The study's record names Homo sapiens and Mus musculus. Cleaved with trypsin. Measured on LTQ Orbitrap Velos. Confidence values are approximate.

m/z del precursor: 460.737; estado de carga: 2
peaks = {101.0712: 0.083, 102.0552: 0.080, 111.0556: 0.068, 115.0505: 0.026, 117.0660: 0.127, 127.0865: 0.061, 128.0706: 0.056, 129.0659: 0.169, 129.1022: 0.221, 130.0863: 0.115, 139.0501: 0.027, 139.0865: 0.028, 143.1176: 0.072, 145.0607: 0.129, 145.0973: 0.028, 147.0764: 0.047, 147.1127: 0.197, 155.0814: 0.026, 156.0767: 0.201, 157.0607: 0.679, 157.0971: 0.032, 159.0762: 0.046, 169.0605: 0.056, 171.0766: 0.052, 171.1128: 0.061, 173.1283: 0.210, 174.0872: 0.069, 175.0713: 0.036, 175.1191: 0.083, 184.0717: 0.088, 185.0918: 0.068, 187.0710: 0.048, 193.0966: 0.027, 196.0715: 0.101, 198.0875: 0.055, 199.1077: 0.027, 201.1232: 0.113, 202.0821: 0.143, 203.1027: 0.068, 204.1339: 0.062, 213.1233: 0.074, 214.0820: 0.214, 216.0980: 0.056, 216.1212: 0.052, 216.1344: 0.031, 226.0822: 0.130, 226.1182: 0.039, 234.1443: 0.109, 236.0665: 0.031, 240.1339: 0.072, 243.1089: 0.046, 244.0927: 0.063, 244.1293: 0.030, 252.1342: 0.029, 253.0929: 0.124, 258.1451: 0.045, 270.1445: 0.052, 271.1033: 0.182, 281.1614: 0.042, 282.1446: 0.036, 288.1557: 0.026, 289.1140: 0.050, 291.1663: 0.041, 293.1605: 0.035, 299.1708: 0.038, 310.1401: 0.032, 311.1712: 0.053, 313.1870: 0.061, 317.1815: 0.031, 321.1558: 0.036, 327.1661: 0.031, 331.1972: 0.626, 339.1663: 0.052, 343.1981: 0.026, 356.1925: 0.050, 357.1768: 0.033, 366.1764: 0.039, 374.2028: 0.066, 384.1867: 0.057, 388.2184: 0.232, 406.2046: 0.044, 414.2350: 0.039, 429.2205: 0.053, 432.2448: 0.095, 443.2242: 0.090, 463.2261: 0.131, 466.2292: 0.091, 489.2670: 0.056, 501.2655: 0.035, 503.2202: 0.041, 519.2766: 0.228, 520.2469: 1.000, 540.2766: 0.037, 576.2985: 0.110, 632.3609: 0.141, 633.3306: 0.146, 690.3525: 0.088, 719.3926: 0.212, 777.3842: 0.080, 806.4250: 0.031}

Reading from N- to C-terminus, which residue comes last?
K, that is, lysine.

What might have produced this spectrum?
{"[+57.0215]-GSSLSTPSK": "very likely, 85%", "other": "long shot, 15%"}

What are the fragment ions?
- b1, 115.0505
- y1-H2O, 129.1022
- y1-NH3, 130.0863
- y1, 147.1127
- a2, 174.0872
- b2-H2O, 184.0717
- b2, 202.0821
- y2-H2O, 216.1344
- y2, 234.1443
- int. SSL-H2O, 270.1445
- b3-H2O, 271.1033
- int. SSL, 288.1557
- b3, 289.1140
- y3-H2O, 313.1870
- y3, 331.1972
- b4-H2O, 384.1867
- y4-H2O, 414.2350
- y4, 432.2448
- y5-H2O, 501.2655
- y5, 519.2766
- y6, 632.3609
- y7, 719.3926
- y8, 806.4250

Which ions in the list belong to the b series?
b1, b2 and b3.

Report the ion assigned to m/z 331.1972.
Ion y3 is the peak at m/z 331.1972: the last 3 residues (PSK), charge 1+.

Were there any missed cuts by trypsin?
Zero.